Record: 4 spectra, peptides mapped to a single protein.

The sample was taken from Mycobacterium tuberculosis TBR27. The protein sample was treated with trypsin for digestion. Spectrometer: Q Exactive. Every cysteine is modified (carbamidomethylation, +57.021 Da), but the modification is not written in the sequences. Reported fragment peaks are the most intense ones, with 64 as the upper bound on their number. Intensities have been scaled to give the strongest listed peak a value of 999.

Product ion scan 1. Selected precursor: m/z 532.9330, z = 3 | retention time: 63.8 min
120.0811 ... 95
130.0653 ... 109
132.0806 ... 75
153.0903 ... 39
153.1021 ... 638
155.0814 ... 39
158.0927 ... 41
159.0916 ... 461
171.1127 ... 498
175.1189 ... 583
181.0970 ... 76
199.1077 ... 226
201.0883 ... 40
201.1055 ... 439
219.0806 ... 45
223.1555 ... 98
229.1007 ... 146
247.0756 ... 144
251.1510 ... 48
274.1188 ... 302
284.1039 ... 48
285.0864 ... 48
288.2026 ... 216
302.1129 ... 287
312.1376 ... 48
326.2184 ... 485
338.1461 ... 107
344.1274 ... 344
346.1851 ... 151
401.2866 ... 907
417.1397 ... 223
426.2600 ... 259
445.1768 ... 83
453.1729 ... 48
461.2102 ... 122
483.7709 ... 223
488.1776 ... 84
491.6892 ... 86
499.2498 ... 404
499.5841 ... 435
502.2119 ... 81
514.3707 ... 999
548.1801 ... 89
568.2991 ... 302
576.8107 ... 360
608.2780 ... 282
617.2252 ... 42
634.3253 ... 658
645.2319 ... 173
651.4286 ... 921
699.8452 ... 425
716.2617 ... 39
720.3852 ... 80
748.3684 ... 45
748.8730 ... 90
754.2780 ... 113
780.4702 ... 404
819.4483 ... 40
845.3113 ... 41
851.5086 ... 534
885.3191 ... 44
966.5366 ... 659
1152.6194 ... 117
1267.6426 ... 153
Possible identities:
1. TPMDWDAEHILLR (0.99)
Explained peaks:
158.09: y1-17
159.09: immonium W
171.11: a2
175.12: y1
181.10: b2-18
199.11: b2
201.09: internal AE
201.11: internal PM-28
219.08: internal MD-28
223.16: internal HI-28
229.10: internal PM
247.08: internal MD
251.15: internal HI
274.12: internal DW-28
288.20: y2
302.11: internal DW
312.14: b3-18
326.22: y5(2+)
338.15: internal AEH
344.13: internal PMD
401.29: y3
417.14: internal DWD
426.26: y7(2+)
445.18: b4
453.17: internal DAEH
483.77: y8(2+)
488.18: internal DWDA
499.25: y12(3+)
499.58: y12(3+) M+1
514.37: y4
548.18: internal MDWD
568.30: y9-17(2+)
576.81: y9(2+)
634.33: y10(2+)
645.23: internal PMDWD
651.43: y5
699.85: y11(2+)
716.26: internal PMDWDA
748.37: y12(2+)
780.47: y6
851.51: y7
966.54: y8
1152.62: y9
1267.64: y10

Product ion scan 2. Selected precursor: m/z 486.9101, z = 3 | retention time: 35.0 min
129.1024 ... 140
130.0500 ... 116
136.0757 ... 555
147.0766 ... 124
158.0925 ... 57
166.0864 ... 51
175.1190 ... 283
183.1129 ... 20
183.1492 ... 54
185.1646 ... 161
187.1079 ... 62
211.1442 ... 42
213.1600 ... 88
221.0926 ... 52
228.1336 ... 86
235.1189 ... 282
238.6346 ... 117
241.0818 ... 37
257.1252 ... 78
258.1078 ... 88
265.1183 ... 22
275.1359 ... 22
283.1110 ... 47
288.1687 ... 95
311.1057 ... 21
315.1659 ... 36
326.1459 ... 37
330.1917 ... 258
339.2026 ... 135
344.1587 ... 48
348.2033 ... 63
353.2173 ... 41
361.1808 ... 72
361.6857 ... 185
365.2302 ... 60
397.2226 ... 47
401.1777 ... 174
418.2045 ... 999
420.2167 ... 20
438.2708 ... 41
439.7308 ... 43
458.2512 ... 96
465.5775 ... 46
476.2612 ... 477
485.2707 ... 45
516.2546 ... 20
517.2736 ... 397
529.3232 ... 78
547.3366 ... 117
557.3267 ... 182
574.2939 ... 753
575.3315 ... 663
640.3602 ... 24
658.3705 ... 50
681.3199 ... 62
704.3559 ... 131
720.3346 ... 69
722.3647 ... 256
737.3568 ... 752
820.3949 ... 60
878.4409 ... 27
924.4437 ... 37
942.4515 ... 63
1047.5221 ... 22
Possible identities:
1. HPLQVM[Oxidation]YGVGGER (0.99)
Explained peaks:
136.08: immonium Y
158.09: y1-17
175.12: y1
183.15: internal PL-28
211.14: internal PL
221.09: internal YG
228.13: internal QV
235.12: b2
238.63: b4(2+)
283.11: internal M[Oxidation]Y-28
288.17: b5(2+)
311.11: internal M[Oxidation]Y
330.19: b3-18
339.20: internal PLQ
344.16: y3-17
348.20: b3
361.18: y3
361.69: b6(2+)
401.18: y4-17
418.20: y4
438.27: internal PLQV
458.25: b4-18
465.58: p-64(3+)
476.26: b4
517.27: y5
547.34: a5
574.29: y6
575.33: b5
658.37: b6-64
704.36: b6-18
720.33: y7-17
722.36: b6
737.36: y7
820.39: y8-64
878.44: b8-64
924.44: b8-18
942.45: b8
1047.52: y10-64

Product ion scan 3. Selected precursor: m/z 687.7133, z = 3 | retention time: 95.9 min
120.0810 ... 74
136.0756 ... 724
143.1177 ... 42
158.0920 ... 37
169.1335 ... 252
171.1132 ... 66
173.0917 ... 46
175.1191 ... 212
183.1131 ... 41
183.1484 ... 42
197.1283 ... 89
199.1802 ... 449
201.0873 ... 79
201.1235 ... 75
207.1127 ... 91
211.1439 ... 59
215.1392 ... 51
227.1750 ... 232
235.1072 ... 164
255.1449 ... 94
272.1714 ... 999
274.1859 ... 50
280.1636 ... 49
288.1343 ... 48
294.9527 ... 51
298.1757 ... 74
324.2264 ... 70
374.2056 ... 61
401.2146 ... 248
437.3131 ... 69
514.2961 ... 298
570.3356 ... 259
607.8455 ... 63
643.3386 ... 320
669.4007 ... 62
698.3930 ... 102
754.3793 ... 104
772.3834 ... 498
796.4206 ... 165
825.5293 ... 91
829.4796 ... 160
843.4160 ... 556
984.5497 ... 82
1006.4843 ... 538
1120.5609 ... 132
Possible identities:
1. LLSFASPLLLYAEEIEPR (0.99)
Explained peaks:
120.08: immonium F
136.08: immonium Y
158.09: y1-17
173.09: internal AE-28
175.12: y1
183.11: internal LS-18
183.15: internal PL-28
199.18: a2
201.09: internal AE
201.12: internal LS
207.11: internal SF-28
211.14: internal PL
227.18: b2
235.11: internal SF
255.14: y2-17
272.17: y2
280.16: internal SPL-18
298.18: internal SPL
324.23: internal PLL
401.21: y3
437.31: internal PLLL
514.30: y4
643.34: y5
698.39: b7-18
754.38: y6-18
772.38: y6
829.48: b8
843.42: y7
1006.48: y8

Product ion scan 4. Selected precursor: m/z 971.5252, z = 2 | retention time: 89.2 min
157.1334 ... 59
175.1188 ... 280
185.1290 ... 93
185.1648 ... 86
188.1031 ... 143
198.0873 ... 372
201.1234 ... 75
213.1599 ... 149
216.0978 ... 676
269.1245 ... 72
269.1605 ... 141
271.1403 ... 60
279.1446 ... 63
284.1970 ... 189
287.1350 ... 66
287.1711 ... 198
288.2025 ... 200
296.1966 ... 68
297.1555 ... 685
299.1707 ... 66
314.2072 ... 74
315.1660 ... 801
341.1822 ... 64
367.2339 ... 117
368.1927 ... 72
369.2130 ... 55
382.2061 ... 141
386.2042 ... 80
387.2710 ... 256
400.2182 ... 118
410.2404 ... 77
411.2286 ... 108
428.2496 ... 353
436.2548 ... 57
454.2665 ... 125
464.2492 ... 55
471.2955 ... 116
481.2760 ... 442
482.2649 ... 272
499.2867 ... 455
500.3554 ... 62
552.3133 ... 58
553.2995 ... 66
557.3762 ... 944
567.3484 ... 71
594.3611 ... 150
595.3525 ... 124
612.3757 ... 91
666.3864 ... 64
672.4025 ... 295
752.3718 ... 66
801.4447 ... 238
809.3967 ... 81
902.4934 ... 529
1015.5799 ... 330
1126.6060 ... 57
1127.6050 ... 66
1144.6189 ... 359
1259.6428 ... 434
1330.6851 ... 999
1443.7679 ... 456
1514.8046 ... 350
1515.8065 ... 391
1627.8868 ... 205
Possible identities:
1. NTVLAIADELTEDGLVLR (0.99)
Explained peaks:
157.13: internal LA-28
175.12: y1
185.13: internal LA
185.16: internal VL-28
188.10: a2
198.09: b2-18
201.12: internal TV
213.16: internal VL
216.10: b2
284.20: internal VLA
287.17: a3
288.20: y2
296.20: internal TVL-18
297.16: b3-18
314.21: internal TVL
315.17: b3
387.27: y3
410.24: b4-18
428.25: b4
471.30: a5
481.28: b5-18
482.26: b5-17
499.29: b5
500.36: y4
557.38: y5
594.36: b6-18
612.38: b6
666.39: b7-17
672.40: y6
801.44: y7
902.49: y8
1015.58: y9
1126.61: y10-18
1127.61: y10-18 M+1
1144.62: y10
1259.64: y11
1330.69: y12
1443.77: y13
1514.80: y14
1515.81: y14 M+1
1627.89: y15

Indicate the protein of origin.
Trehalase (Rv2402, P71741).

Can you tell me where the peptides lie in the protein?
TPMDWDAEHILLR (157-169), HPLQVMYGVGGER (376-388), NTVLAIADELTEDGLVLR (558-575), LLSFASPLLLYAEEIEPR (619-636).

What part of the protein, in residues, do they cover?
Coverage: 62 of 680 residues, 9%.